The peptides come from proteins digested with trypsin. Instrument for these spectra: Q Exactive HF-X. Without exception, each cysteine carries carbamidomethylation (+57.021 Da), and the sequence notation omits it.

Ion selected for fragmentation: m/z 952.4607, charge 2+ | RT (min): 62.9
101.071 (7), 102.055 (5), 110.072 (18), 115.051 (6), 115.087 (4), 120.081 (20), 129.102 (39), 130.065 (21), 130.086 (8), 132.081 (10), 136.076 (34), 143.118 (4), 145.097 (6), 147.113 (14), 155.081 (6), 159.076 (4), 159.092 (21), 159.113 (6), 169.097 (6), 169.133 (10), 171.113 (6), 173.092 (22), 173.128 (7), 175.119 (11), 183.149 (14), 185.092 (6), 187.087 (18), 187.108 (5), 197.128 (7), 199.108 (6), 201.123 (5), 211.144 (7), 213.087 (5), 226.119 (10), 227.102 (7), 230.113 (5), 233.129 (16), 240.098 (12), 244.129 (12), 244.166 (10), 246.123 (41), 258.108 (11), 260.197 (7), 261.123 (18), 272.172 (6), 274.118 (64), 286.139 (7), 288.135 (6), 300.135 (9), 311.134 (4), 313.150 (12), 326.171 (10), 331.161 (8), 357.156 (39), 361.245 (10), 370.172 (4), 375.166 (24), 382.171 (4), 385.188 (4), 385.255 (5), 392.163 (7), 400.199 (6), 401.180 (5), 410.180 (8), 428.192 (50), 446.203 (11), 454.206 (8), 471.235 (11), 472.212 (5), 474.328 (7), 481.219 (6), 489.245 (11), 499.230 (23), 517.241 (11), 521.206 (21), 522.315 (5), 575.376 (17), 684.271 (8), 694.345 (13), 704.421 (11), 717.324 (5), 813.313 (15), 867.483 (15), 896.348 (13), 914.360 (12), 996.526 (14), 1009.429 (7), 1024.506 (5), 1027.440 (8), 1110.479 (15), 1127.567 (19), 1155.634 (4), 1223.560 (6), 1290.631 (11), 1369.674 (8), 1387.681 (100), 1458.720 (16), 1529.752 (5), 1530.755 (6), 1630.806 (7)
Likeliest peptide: SWTAAPYMEYETLTLK
Probability: 99%
Alternative assignments: -
PTMs: none; Explained intensity: 64%; Cleavages seen: 14 of 15; Precursor neutral mass: 1902.907 Da; Order not fixed by the main ion series: S1-W2
Marked peaks:
ion	m/z
y11	1387.68
b2	274.12
b4-H2O	428.19
a2	246.12
y1-H2O	129.10
b3-H2O	357.16
imm(Y)	136.08
b3	375.17
b5-H2O	499.23
internal-TA	173.09
internal-PYME	521.21
imm(W)	159.09
y9	1127.57
internal-PY	261.12
y5	575.38
internal-PY-CO	233.13
y12	1458.72
internal-PYMEYE	813.31
y7	867.48
y8	996.53
y1	147.11
y11++	694.35
internal-TAA	244.13
b5	517.24
y10	1290.63
a5	489.25
b4	446.20
y6	704.42
internal-TAA-H2O	226.12
y3	361.25
y1-NH3	130.09
y11-H2O	1369.67
internal-PYMEY	684.27
internal-PYM	392.16
y2	260.20
y4	474.33
y14	1630.81
y13 isotope	1530.76
internal-TA-CO	145.10
internal-WT	288.14
internal-AP	169.10
internal-TA-H2O	155.08
y13	1529.75
imm(E)	102.06